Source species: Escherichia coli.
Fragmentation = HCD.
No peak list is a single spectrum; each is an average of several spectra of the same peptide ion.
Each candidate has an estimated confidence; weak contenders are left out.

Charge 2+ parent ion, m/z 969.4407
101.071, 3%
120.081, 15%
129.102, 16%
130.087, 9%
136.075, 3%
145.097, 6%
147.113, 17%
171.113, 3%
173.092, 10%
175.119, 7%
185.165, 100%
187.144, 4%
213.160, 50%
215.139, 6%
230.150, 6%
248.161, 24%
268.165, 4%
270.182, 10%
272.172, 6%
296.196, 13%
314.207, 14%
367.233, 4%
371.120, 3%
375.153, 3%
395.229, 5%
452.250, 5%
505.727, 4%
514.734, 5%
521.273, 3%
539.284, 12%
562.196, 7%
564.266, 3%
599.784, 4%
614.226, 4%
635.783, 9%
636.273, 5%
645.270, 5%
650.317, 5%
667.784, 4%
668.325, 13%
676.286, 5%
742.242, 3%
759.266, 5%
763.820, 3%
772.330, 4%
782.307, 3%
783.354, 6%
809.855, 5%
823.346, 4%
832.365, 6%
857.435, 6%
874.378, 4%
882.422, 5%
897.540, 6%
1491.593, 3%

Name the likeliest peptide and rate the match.
1. VITASDSSGTVVDESGFTK + a potassium ion in place of a proton (+37.956 Da) (site open) [almost certain, 99%]

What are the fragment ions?
185.165: a2, 213.160: b2, 248.161: y2, 147.113: y1, 129.102: y1-18, 120.081: F immonium, 314.207: b3, 668.325: y6, 296.196: b3-18, 539.284: y5, 173.092: internal-TA, 130.087: y1-17, 783.354: y7, 145.097: internal-TA-28, 230.150: y2-18, 215.139: internal-IT, 650.317: y6-18, 452.250: y4, 395.229: y3, 882.422: y8, 367.233: b4-18, 187.144: internal-IT-28, 521.273: y5-18